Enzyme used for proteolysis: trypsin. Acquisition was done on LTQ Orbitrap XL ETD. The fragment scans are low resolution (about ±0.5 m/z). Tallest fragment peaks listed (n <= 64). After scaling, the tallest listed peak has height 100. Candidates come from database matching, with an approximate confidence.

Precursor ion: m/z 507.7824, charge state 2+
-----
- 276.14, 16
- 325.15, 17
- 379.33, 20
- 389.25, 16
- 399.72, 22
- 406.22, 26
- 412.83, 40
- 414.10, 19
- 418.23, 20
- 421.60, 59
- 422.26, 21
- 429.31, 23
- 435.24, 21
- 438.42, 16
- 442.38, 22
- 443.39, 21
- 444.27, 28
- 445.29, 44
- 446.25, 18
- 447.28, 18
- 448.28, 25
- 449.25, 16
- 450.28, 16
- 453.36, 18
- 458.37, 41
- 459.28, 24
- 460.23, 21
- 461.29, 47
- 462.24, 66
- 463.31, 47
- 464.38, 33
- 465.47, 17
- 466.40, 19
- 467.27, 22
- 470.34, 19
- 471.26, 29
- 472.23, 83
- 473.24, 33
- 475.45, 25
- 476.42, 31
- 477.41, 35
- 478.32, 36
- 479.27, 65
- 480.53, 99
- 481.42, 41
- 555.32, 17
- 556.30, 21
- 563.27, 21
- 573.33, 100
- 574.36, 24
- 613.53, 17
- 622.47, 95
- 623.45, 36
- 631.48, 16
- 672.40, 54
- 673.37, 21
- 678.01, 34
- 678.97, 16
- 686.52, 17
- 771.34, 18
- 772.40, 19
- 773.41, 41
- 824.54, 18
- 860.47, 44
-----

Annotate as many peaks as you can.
{"325.15": "b(4)-H2O", "445.29": "y(4)", "446.25": "y(4) isotope", "479.27": "y(9)++", "556.30": "y(5)-NH3", "573.33": "y(5)", "574.36": "y(5) isotope", "672.40": "y(6)", "673.37": "y(6) isotope", "773.41": "y(7)", "860.47": "y(8)"}

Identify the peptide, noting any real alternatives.
GPSTVQNALK
Conf.: 99%

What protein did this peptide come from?
Vacuolar ATP synthase subunit d (TCDM_03646, V5BSS9), residues 240 to 249.

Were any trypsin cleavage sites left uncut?
None.